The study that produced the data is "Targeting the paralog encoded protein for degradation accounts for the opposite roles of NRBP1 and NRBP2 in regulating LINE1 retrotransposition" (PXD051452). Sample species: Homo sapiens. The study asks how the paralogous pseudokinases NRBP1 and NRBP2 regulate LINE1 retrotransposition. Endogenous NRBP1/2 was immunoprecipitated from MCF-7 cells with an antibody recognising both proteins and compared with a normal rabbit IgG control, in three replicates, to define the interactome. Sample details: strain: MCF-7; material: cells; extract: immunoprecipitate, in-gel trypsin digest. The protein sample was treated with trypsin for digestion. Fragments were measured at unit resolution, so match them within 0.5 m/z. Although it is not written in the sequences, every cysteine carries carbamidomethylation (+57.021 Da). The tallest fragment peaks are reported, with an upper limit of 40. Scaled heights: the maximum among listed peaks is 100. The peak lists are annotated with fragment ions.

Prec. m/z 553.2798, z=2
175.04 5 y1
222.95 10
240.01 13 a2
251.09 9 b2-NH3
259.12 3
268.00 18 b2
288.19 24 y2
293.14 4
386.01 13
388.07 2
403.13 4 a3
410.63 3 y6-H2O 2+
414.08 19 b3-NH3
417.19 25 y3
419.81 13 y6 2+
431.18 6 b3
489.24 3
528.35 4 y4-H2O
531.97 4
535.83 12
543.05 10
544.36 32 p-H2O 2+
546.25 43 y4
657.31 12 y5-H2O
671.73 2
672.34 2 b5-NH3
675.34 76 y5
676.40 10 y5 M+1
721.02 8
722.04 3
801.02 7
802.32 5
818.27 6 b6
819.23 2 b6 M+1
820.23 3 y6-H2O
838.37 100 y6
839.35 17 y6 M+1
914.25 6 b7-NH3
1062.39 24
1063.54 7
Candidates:
#1 (+26.02)-QLYEEEIR: 40%
Measured neutral mass: 1104.545 Da